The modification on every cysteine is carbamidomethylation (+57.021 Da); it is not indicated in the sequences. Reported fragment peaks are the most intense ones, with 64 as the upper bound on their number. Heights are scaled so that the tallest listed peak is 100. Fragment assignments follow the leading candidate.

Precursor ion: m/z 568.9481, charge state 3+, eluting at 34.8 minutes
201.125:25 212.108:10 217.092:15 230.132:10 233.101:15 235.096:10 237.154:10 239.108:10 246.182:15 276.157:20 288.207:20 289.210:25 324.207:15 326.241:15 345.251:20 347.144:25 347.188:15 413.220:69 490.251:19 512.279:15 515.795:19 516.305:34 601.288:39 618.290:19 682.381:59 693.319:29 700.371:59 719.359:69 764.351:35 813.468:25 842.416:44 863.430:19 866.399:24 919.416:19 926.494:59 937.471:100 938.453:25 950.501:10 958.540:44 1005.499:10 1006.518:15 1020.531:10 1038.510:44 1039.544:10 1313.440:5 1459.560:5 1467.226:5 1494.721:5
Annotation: 276.16 is y2 +EK; 413.22 is y3 +H; 512.28 is y4 +V; 682.38 is y6 +GL; 842.42 is y7 +C; 1005.50 is y8 +Y; 601.29 is b6; 700.37 is b7 +V; 863.43 is b8 +Y
Possible peptides:
- KANGETVYCGLVHEK | 0.99
Modifications: only the fixed ones | Chemical formula: C73H117N21O24S | Share of listed intensity explained: 28% | Backbone bonds with an ion: 7 of 14 | Measured neutral mass: 1703.822 Da | Residues whose order the peaks leave open: K1-T6, G10-L11, E14-K15

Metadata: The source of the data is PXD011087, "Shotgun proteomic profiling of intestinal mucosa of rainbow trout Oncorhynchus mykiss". The sample was taken from Oncorhynchus mykiss. Posterior intestinal mucosa scraped, pooled from 3 fish, lysed in urea/thiourea/CHAPS buffer, FASP digestion with trypsin/Lys-C, iRT peptides spiked; microflow C18 LC on TripleTOF 5600+, information-dependent acquisition (Top-40) for library, SWATH for quantification. Recorded for this sample: material: posterior intestinal mucosa; treatment: Yersinia ruckeri biotype 1 (CSF007-82) bath exposure; time: 3 days post exposure; extract: FASP tryptic digest. The digestion used trypsin. Source instrument: TripleTOF 5600.